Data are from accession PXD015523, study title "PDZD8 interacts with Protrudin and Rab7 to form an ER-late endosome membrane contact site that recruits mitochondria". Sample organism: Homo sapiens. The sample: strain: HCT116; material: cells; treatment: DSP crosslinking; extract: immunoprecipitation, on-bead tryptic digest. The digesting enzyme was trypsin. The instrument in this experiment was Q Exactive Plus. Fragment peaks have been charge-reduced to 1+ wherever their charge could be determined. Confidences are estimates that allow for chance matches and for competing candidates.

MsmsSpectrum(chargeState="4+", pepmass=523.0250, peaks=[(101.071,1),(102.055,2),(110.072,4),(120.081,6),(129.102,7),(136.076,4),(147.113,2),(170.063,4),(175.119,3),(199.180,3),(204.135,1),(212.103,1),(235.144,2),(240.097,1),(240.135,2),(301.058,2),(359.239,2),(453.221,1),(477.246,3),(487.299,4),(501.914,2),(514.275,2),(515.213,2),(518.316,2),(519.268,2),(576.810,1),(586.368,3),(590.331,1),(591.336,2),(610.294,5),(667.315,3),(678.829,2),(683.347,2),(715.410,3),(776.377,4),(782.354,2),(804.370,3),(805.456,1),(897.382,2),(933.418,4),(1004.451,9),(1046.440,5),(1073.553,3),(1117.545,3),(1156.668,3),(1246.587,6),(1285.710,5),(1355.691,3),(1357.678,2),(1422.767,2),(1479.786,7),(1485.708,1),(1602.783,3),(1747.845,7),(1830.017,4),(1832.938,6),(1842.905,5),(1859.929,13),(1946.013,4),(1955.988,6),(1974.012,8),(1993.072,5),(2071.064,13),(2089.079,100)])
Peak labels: 175.119 -> y1+ +R; 359.239 -> y3+ +AL; 487.299 -> y4+ +Q; 586.368 -> y5+ +V; 715.410 -> y6+ +E; 1156.668 -> y10+; 1285.710 -> y11+ +E; 1422.767 -> y12+ +H; 1479.786 -> y13+ +G; 610.294 -> b6+; 667.315 -> b7+ +G; 804.370 -> b8+ +H; 933.418 -> b9+ +E; 1004.451 -> b10+ +A; 1117.545 -> b11+ +L; 1246.587 -> b12+ +E; 501.914 -> b14+++ +KE; 1602.783 -> b15+ +V; 678.829 -> b13-H2O++; 1485.708 -> b14-H2O+; 776.377 -> a8+; 2089.079 -> precursor+; 101.071 -> imm(Q); 102.055 -> imm(E); 110.072 -> imm(H)
Hits:
1) RGPPSDGHEALEKEVQALR, 99%
Mods: none | Calculated mass: 2088.0712 Da | Precursor mass error: -0.2 ppm | Share of listed intensity explained: 57% | Bond coverage: 12 of 18 | Protein: TRIO and F-actin-binding protein (TRIOBP, Q9H2D6) | Position in protein: 2058-2076 | Residues the ladder does not order: R1-D6, A17-L18